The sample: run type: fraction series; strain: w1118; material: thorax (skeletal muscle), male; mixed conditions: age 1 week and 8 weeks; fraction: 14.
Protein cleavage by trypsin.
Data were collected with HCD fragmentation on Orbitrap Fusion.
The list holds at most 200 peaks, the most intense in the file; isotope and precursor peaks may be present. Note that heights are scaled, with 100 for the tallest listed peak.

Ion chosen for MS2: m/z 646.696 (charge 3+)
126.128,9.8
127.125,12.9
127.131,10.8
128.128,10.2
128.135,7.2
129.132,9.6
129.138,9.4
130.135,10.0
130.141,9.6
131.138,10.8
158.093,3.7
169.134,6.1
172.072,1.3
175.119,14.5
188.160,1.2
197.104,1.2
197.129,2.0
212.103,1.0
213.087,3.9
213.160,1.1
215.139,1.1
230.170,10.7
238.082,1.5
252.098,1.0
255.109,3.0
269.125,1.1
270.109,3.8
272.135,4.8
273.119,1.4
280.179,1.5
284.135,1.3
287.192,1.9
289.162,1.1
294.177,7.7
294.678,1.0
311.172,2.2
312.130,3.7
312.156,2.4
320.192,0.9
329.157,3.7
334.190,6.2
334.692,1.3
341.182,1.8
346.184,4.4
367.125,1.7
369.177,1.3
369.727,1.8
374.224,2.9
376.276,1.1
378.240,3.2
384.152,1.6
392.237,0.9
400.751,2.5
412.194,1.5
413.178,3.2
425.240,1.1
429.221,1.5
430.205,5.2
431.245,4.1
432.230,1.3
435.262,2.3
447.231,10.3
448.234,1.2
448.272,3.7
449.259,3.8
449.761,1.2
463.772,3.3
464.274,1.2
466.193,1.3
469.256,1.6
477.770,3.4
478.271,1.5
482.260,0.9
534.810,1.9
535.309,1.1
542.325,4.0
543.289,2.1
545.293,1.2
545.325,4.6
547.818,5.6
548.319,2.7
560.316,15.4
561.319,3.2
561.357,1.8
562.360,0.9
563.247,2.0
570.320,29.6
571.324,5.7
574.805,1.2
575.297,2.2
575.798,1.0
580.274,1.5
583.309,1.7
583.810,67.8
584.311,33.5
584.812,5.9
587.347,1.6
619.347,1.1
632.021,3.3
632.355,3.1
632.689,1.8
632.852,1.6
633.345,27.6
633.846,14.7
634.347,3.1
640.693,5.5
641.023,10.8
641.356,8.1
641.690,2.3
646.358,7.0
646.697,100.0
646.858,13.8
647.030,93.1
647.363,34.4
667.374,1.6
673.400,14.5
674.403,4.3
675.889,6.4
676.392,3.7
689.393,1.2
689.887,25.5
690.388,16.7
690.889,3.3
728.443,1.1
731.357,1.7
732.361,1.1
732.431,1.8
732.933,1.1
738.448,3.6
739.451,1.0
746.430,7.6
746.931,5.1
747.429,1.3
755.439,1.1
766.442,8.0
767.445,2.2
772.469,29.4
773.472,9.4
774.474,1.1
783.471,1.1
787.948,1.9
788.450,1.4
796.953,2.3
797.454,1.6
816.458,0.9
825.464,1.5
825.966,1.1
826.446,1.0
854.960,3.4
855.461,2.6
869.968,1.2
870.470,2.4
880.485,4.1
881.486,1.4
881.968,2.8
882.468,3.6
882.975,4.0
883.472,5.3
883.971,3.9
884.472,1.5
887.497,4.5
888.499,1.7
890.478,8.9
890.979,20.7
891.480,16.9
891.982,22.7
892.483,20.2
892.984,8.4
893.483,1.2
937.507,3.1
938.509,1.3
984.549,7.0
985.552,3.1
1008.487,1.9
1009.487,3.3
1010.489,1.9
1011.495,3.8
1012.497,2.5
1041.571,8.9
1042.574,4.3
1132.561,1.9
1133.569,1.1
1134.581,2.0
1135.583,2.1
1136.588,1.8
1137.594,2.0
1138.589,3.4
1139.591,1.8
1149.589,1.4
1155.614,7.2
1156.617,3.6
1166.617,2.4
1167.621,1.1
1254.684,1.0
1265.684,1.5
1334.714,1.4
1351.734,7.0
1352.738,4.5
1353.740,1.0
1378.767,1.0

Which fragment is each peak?
175.119 [y1 +R], 289.162 [y2 +N], 346.184 [y3 +G], 447.231 [y4 +T], 560.316 [y5 +I], 673.400 [y6 +I], 772.469 [y7 +V], 887.497 [y8 +D], 984.549 [y9 +P], 1041.571 [y10 +G], 1155.614 [y11 +N], 1254.684 [y12 +V], 1351.734 [y13 +P], 826.446 [y16++ +SGR], 287.192 [b1 +[+229.1629]-G], 374.224 [b2 +S], 431.245 [b3 +G], 587.347 [b4 +R], 294.177 [b4++], 783.471 [b6 +PV], 392.237 [b6++], 449.259 [b7++ +N], 477.770 [b8++ +G], 1166.617 [b10 +PD], 583.810 [b10++], 1265.684 [b11 +V], 633.345 [b11++], 1378.767 [b12 +I], 689.887 [b12++], 746.430 [b13++ +I], 796.953 [b14++ +T], 825.464 [b15++ +G], 158.093 [y1-NH3], 272.135 [y2-NH3], 329.157 [y3-NH3], 429.221 [y4-H2O], 430.205 [y4-NH3], 543.289 [y5-NH3], 755.439 [y7-NH3], 870.470 [y8-NH3], 1137.594 [y11-H2O], 1138.589 [y11-NH3], 1334.714 [y13-NH3], 570.320 [b4-NH3], 667.374 [b5-NH3], 334.190 [b5-NH3++], 766.442 [b6-NH3], 880.485 [b7-NH3], 937.507 [b8-NH3], 469.256 [b8-NH3++], 1149.589 [b10-NH3], 574.805 [b10-H2O++], 575.297 [b10-NH3++], 787.948 [b14-H2O++], 816.458 [b15-H2O++], 640.693 [parent-H2O+++], 641.023 [parent-NH3+++], 646.697 [parent+++], 169.134 [internal-PV-CO], 172.072 [internal-NG], 197.129 [internal-PV], 213.087 [internal-PD], 213.160 [internal-VI], 215.139 [internal-IT], 255.109 [internal-TGN-H2O], 269.125 [internal-NGP], 270.109 [internal-GPD], 273.119 [internal-TGN], 311.172 [internal-PVN], 312.156 [internal-PDV], 369.177 [internal-GPDV], 384.152 [internal-NGPD], 425.240 [internal-PDVI], 580.274 [internal-PVNGPD], 230.170 [whole tag], 126.128 [tag reporter], 127.125 [tag reporter], 127.131 [tag reporter], 128.128 [tag reporter], 128.135 [tag reporter], 129.132 [tag reporter], 129.138 [tag reporter], 130.135 [tag reporter], 130.141 [tag reporter], 131.138 [tag reporter], 294.678 [b4++ isotope], 334.692 [b5-NH3++ isotope], 448.234 [y4 isotope], 449.761 [b7++ isotope], 478.271 [b8++ isotope], 561.319 [y5 isotope], 571.324 [b4-NH3 isotope], 575.798 [b10-NH3++ isotope], 584.311 [b10++ isotope], 584.812 [b10++ 2nd isotope], 633.846 [b11++ isotope], 634.347 [b11++ 2nd isotope], 641.356 [parent-NH3+++ isotope], 641.690 [parent-NH3+++ 2nd isotope], 647.030 [parent+++ isotope], 647.363 [parent+++ 2nd isotope], 674.403 [y6 isotope], 690.388 [b12++ isotope], 690.889 [b12++ 2nd isotope], 746.931 [b13++ isotope], 747.429 [b13++ 2nd isotope], 767.445 [b6-NH3 isotope], 773.472 [y7 isotope], 774.474 [y7 2nd isotope], 788.450 [b14-H2O++ isotope], 797.454 [b14++ isotope], 825.966 [b15++ isotope], 881.486 [b7-NH3 isotope], 888.499 [y8 isotope], 938.509 [b8-NH3 isotope], 985.552 [y9 isotope], 1042.574 [y10 isotope], 1139.591 [y11-NH3 isotope], 1156.617 [y11 isotope], 1167.621 [b10 isotope], 1352.738 [y13 isotope], 1353.740 [y13 2nd isotope]

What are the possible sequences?
[+229.1629]-GSGRPVNGPDVIITGNR (prob. 0.99)

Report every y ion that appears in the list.
y1, y2, y3, y4, y5, y6, y7, y8, y9, y10, y11, y12, y13 and y16.

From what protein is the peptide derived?
Terribly reduced optic lobes, isoform BD (trol, A0ACD4DAU3), residues 1775 to 1791.